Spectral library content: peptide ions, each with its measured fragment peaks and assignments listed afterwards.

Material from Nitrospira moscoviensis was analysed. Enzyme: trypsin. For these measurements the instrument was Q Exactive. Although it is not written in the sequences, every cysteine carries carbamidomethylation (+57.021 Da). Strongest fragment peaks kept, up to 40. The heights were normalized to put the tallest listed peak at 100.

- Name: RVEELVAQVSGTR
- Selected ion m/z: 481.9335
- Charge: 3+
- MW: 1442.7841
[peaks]
101.071;33% immonium Q
104.053;14%
110.071;45%
119.049;14%
120.080;68% b(2)-NH3^2+
129.102;74%
141.102;23%
143.117;17%
169.096;41%
175.119;42% y(1)
177.101;20%
187.142;18%
199.180;23%
200.103;29% AQ internal
203.120;29%
214.100;30%
275.171;14%
315.169;14% y(6)-H2O^2+
326.152;14%
333.185;19% y(3)
346.180;18%
420.217;99% y(4)
436.706;21%
514.259;58% b(4)
519.284;77% y(5)
540.260;31%
557.284;17%
599.343;15% a(5)
627.344;100% b(5)
630.312;27% y(6)-NH3
647.343;26% y(6)
667.359;17%
668.317;21%
698.416;26% a(6)
718.377;40% y(7)
726.410;57% b(6)
731.418;14%
797.441;17% b(7)
872.394;30%
925.495;22% b(8)
Confidence: 0.99

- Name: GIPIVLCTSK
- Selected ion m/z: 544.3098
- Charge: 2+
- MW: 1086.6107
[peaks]
84.081;14% immonium K-NH3
86.097;70% immonium L/I
86.102;3%
87.056;3%
101.071;3%
102.055;4%
104.053;4%
110.071;19%
112.087;4%
120.081;19%
129.102;21% y(1)-H2O
130.086;6% y(1)-NH3
133.043;5% immonium C(cam)
136.075;4%
143.117;51% a(2)
147.112;10% y(1)
169.133;4%
171.112;7% b(2)
173.127;3%
175.118;16%
183.148;100% IP-CO internal
185.164;6% IV-CO internal
201.123;3%
211.143;51% IP internal
213.158;4% IV internal
228.133;3%
234.144;6% y(2)
272.170;26%
299.101;5%
303.212;4%
310.212;11% PIV internal
335.191;12% y(3)
383.228;3%
459.257;14% y(8)^2+
495.222;20% y(4)
608.305;26% y(5)
707.373;68% y(6)
820.456;18% y(7)
821.446;7%
917.506;12% y(8)
Confidence: 0.99

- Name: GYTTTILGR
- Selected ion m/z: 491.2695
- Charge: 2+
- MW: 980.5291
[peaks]
70.066;78%
72.081;21%
74.060;12% immonium T
84.045;12%
84.081;10%
86.097;100% immonium L/I
102.055;6%
104.053;6%
110.071;6%
110.096;9%
112.087;8% immonium R-NH3
120.080;11%
123.116;12%
129.102;19%
130.086;9%
131.118;6%
136.075;77% immonium Y
147.112;6%
158.092;11% y(1)-NH3
175.119;44% y(1)
185.091;11%
193.096;65% a(2)
215.138;6% TI internal
216.123;7%
221.090;13% b(2)
232.140;14% y(2)
284.682;31%
312.694;6%
345.222;15% y(3)
363.217;9%
384.734;10%
391.741;6%
458.305;17% y(4)
546.236;8%
559.354;24% y(5)
616.372;8%
632.259;11%
660.399;18% y(6)
761.448;18% y(7)
771.398;12%
Confidence: 0.99

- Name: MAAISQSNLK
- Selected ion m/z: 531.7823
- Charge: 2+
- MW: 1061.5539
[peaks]
74.061;12%
84.045;11% immonium Q-NH3
84.081;20% immonium K-NH3
86.097;100% immonium L/I
88.040;9%
101.071;19% immonium Q
104.053;67% immonium M
110.071;17%
112.087;14%
115.086;8% AA-CO internal
129.102;27% y(1)-H2O
130.068;27%
130.086;9% y(1)-NH3
136.076;13%
143.081;7% AA internal
147.112;24% y(1)
157.133;28% AI-CO internal
173.128;23% IS-CO internal
175.089;75% a(2)
175.118;28%
185.128;7% AI internal
187.107;14%
191.085;8%
201.122;10% IS internal
203.084;69% b(2)
216.097;15% SQ internal
260.195;7% y(2)
274.121;53% b(3)
284.159;10%
303.175;14%
374.237;10% y(3)
461.269;15% y(4)
489.240;31%
602.327;17%
659.357;8%
660.368;9%
676.361;55% y(6)
789.436;9% y(7)
860.479;25% y(8)
931.509;13% y(9)
Confidence: 0.99